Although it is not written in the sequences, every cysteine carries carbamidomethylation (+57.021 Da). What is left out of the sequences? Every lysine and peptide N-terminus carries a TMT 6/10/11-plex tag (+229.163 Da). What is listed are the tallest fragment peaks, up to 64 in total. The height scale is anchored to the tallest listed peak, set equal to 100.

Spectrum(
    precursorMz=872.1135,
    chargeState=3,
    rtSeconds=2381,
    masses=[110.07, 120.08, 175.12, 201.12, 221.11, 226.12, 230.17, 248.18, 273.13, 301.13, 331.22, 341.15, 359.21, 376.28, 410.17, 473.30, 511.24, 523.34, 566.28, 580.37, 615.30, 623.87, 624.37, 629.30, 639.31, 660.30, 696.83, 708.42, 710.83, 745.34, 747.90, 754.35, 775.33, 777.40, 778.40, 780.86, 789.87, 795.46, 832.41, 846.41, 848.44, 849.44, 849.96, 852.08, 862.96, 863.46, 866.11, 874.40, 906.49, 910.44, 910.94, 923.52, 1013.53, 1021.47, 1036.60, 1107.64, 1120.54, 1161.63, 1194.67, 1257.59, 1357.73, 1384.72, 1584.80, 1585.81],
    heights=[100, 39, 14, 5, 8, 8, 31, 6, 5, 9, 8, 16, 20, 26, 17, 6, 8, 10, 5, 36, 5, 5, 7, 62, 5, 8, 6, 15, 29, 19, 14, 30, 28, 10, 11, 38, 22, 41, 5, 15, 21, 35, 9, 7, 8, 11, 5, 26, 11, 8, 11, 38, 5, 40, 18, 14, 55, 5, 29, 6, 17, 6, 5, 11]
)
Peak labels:
376.28: y1
523.34: y2
580.37: y3
708.42: y4
795.46: y5
923.52: y6
1036.60: y7
1107.64: y8
1194.67: y9
1357.73: y10
747.90: y11(2+)
359.21: b1
660.30: b4
775.33: b5
874.40: b6
1021.47: b7
1120.54: b8
1257.59: b9
629.30: b9(2+)
710.83: b10(2+)
754.35: b11(2+)
789.87: b12(2+)
846.41: b13(2+)
910.44: b14(2+)
906.49: y6-NH3
745.34: b11-H2O(2+)
780.86: b12-H2O(2+)
331.22: a1
866.11: prec-H2O(3+)
273.13: int(HY-CO)
301.13: int(HY)
110.07: imm(H)
120.08: imm(F)
230.17: intact tag
910.94: b14(2+)+i
Sequence: EEGDDVFVHYSAIQSQGFK
How sure: 99%
Alternatives: none in contention
Calculated mass: 2613.3117 Da; Backbone bonds with an ion: 16 of 18; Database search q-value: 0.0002; Source protein: Cold-shock protein (DQK91_08960, A0A6P1ZIP8); Residues whose order the peaks leave open: E2-D4

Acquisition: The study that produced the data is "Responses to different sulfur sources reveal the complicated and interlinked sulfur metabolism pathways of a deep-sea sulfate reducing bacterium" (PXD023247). Material from Oceanidesulfovibrio marinus was analysed. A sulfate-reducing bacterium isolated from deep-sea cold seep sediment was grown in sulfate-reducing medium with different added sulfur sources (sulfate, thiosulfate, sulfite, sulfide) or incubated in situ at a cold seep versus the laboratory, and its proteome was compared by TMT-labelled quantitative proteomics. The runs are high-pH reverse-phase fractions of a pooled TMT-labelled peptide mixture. Sample conditions: run type: fraction series; strain: CS1; material: cells. Cleaved with trypsin. The peptide ions were fragmented by HCD; the mass spectrometer was Q Exactive Plus.